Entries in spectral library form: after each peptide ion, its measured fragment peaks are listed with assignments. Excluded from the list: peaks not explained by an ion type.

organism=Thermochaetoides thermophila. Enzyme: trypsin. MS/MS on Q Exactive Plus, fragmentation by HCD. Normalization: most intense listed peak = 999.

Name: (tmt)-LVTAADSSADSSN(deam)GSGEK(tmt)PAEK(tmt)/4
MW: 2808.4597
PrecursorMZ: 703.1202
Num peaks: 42
187.07 122 AD internal
203.07 72 DS internal
230.17 248 intact tag
256.09 71 ADS-H2O internal
258.11 82 AAD internal
274.10 93 ADS internal
337.21 105 y4^2
343.25 88 b1
361.13 63 ADSS internal
376.27 146 y1
442.32 199 b2
505.32 100 y2
515.83 205 y5^2
525.36 81 b3-H2O
543.37 261 b3
576.35 67 y3
608.87 215 y7^2
614.41 720 b4
652.38 281 y8^2
673.41 573 y4
680.89 775 y9^2
685.44 508 b5
729.40 68 y10-H2O^2
729.90 76 y10-NH3^2
738.41 999 y10^2
772.92 97 y11-H2O^2
781.92 717 y11^2
800.47 678 b6
816.43 80 y12-H2O^2
825.44 563 y12^2
869.49 219 b7-H2O
873.95 148 y13-H2O^2
874.45 180 y13-H2O^2 isotope
882.95 666 y13^2
887.50 286 b7
909.47 89 y14-H2O^2
918.47 250 y14^2
956.52 247 b8-H2O
961.99 107 y15^2
974.53 163 b8
1045.57 65 b9
1160.59 102 b10
Confidence: 98%